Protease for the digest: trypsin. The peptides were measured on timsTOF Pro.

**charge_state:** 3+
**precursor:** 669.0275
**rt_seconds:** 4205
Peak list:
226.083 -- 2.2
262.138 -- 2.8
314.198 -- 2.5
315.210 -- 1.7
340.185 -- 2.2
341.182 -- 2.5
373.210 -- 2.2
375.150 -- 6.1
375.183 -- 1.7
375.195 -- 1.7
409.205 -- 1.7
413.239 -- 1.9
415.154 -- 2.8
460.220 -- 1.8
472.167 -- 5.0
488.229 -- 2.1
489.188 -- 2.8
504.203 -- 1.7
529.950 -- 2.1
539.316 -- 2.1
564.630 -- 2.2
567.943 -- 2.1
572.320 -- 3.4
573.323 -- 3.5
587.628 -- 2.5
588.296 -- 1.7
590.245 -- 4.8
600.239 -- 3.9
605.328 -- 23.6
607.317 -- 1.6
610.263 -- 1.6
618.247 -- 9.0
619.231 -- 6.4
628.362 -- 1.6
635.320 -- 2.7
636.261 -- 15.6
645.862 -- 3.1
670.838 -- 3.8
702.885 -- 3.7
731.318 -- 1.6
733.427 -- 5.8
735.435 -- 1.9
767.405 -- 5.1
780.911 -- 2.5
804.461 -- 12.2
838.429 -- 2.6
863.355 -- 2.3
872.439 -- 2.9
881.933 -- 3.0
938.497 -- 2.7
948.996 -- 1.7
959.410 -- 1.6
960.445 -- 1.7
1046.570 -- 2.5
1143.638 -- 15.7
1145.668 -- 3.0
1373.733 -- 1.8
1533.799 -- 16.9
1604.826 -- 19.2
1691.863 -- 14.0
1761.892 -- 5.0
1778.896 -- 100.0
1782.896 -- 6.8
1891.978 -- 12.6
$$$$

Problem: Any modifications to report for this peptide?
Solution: No, nothing to report.

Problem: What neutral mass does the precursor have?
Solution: The calculation (m/z − 1.00728) × 3 returns 2004.061 Da.

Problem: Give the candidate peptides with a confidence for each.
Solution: LISSAENFPEIAKPVFDK
Chance of being right: 99%

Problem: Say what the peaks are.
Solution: 262.138 -> y2, 409.205 -> y3, 605.328 -> y5, 733.427 -> y6, 804.461 -> y7, 1046.570 -> y9, 1143.638 -> y10, 572.320 -> y10++, 645.862 -> y11++, 702.885 -> y12++, 1533.799 -> y13, 767.405 -> y13++, 1604.826 -> y14, 1691.863 -> y15, 1778.896 -> y16, 1891.978 -> y17, 588.296 -> y5-NH3, 1761.892 -> y16-NH3, 340.185 -> internal PEI, 375.150 -> internal SSAE, 539.316 -> internal PEIAK

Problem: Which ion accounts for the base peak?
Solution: m/z 1778.896 = y16; the last 16 residues (SSAENFPEIAKPVFDK), charge 1+.